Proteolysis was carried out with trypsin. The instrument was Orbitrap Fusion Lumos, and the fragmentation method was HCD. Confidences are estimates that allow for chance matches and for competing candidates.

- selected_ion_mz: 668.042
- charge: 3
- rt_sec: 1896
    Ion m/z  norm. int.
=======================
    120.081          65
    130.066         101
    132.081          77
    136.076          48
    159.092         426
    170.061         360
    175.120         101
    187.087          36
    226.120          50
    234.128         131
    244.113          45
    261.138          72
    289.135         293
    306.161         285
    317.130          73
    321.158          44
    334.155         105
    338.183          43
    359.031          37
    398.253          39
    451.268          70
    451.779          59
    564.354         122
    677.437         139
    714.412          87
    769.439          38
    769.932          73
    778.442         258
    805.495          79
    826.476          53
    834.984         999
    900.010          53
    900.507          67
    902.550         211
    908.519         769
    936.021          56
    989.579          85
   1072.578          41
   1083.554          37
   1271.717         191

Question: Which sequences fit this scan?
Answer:
- WFLQRPGQSPQLLIYR (secure)

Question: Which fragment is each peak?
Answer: 175.120 is y1, 338.183 is y2, 451.268 is y3, 564.354 is y4, 677.437 is y5, 805.495 is y6, 902.550 is y7, 451.779 is y7 2+, 989.579 is y8, 1271.717 is y11, 714.412 is y12 2+, 778.442 is y13 2+, 834.984 is y14 2+, 908.519 is y15 2+, 334.155 is b2, 321.158 is y2-NH3, 769.439 is y13-H2O 2+, 769.932 is y13-NH3 2+, 826.476 is y14-NH3 2+, 900.010 is y15-NH3 2+, 306.161 is a2, 226.120 is PQ internal, 398.253 is LQR internal, 120.081 is imm. F, 136.076 is imm. Y, 159.092 is imm. W, 900.507 is y15-NH3 2+ M+1

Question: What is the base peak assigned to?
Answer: The signal at m/z 834.984 corresponds to y14 2+, namely the last 14 residues (LQRPGQSPQLLIYR), charge 2+.

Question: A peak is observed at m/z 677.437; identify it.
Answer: Ion y5 is the peak at m/z 677.437: the last 5 residues (LLIYR), charge 1+.

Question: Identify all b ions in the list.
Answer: b2.

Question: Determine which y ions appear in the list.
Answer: y1, y2, y3, y4, y5, y6, y7, y8, y11, y12, y13, y14 and y15.